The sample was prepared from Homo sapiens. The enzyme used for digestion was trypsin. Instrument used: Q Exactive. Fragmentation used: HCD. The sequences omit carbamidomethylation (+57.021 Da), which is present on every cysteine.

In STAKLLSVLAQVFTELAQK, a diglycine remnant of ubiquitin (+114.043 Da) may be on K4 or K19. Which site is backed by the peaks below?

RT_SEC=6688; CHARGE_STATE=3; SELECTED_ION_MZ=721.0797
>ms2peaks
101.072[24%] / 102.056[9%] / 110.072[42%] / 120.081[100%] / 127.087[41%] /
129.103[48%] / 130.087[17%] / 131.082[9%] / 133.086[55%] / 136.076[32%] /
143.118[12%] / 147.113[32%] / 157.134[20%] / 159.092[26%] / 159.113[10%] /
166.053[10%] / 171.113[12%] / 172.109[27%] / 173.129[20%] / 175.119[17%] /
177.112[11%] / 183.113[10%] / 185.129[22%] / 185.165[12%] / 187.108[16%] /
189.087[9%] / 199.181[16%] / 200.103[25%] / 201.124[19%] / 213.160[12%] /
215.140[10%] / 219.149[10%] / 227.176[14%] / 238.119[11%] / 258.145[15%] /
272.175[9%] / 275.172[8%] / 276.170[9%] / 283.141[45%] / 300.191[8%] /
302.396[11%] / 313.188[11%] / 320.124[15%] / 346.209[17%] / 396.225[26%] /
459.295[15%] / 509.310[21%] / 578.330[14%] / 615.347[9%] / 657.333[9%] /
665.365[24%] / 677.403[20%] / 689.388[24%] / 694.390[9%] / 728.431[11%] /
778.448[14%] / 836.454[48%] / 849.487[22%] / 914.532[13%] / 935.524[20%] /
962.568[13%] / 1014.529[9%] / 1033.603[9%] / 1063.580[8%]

K4 carries the modification: STAK(gg)LLSVLAQVFTELAQK. Fits K4, not K19: y1 at 147.113, y6 at 689.388 and y7 at 836.454.

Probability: 99%
Annotation: imm. Q = 101.072, imm. E = 102.056, imm. F = 120.081, y1-18 = 129.103, y1-17 = 130.087, y1 = 147.113, b2 = 189.087, y2-17 = 258.145, y2 = 275.172, int LSV = 300.191, int LAQ = 313.188, y3 = 346.209, y4 = 459.295, b5 = 615.347, y6 = 689.388, b6 = 728.431, b14-18(2+) = 778.448, y7 = 836.454, b8 = 914.532, y8 = 935.524, y9 = 1063.580